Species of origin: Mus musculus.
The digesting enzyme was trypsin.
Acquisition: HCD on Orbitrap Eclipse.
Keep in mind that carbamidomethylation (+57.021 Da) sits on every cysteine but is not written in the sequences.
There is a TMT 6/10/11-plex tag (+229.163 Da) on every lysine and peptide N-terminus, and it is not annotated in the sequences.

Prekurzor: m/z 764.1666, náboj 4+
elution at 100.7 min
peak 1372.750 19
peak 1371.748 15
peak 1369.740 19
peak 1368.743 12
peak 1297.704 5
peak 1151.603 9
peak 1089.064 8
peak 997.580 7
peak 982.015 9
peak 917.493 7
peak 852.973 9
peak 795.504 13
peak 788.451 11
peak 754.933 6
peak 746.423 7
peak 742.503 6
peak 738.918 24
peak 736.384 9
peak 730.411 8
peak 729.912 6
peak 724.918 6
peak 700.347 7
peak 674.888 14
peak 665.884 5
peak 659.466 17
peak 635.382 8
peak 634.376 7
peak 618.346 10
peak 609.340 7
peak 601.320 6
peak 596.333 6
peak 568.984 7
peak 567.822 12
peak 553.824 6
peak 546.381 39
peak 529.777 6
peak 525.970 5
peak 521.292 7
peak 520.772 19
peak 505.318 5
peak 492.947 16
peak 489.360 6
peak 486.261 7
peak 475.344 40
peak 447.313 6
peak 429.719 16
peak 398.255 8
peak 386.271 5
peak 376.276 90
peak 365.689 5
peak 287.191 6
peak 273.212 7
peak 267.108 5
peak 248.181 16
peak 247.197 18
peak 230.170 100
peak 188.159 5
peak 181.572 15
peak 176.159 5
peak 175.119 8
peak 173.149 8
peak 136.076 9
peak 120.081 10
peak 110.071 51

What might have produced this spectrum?
  RPIAQW[+15.9949]HTLQVEEEVDAM[+15.9949]LAVK 90%

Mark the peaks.
mz,ion
110.071,imm(H)
230.170,intact tag
376.276,y1
386.271,b1
398.255,b5++
475.344,y2
492.947,b10+++
525.970,b11+++
546.381,y3
567.822,b7++
568.984,b12+++
609.340,b8-H2O++
618.346,b8++
659.466,y4
665.884,b9-H2O++
674.888,b9++
729.912,b10-H2O++
730.411,b10-NH3++
738.918,b10++
742.503,y5-CH4SO
788.451,b11++
795.504,b5
852.973,b12++
917.493,b13++
982.015,b14++
997.580,b6
1089.064,b16++